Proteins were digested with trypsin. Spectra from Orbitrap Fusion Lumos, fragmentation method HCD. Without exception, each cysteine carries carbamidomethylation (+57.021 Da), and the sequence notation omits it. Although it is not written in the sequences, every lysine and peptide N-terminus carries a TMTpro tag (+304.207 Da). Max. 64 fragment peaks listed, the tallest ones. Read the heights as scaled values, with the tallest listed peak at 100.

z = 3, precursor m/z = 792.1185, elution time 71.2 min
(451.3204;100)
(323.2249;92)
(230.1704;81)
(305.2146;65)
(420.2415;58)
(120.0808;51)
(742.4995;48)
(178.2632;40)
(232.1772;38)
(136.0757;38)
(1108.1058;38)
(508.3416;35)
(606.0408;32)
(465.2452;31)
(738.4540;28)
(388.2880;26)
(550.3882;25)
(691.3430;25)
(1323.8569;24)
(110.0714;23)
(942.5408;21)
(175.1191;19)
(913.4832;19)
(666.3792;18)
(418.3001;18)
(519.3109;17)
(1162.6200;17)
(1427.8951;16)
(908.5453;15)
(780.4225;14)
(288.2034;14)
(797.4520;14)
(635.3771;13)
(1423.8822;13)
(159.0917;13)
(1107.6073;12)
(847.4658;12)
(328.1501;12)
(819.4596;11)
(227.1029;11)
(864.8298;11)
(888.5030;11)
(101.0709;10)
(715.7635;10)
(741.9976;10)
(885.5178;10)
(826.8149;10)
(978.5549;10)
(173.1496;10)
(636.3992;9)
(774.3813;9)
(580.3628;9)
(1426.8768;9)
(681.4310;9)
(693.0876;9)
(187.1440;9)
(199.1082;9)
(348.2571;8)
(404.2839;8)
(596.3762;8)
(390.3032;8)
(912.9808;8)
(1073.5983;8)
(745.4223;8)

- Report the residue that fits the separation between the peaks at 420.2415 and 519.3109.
  The separation is 99.0694, consistent with valine (V) at residue mass 99.0684.

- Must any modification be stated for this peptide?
  Modifications to report: none.

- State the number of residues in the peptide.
  Peptide length = 13 residues.

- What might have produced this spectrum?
  DVFNKGYGFGMVK (0.99)

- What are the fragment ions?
  120.0808,imm. F
136.0757,imm. Y
305.2146,cleaved tag
420.2415,b1
451.3204,y1
519.3109,b2
550.3882,y2
635.3771,b6++
666.3792,b3
681.4310,y3
738.4540,y4
745.4223,b8++
780.4225,b4
847.4658,b10++
885.5178,y5
912.9808,b11++
942.5408,y6
1162.6200,y8

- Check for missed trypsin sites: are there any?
  Missed cleavages: 1; C-terminal to K5.

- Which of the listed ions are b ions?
  b1, b2, b3, b4, b6, b8, b10 and b11.

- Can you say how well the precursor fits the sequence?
  The error is 0.0 ppm relative to the theoretical m/z of 792.1185.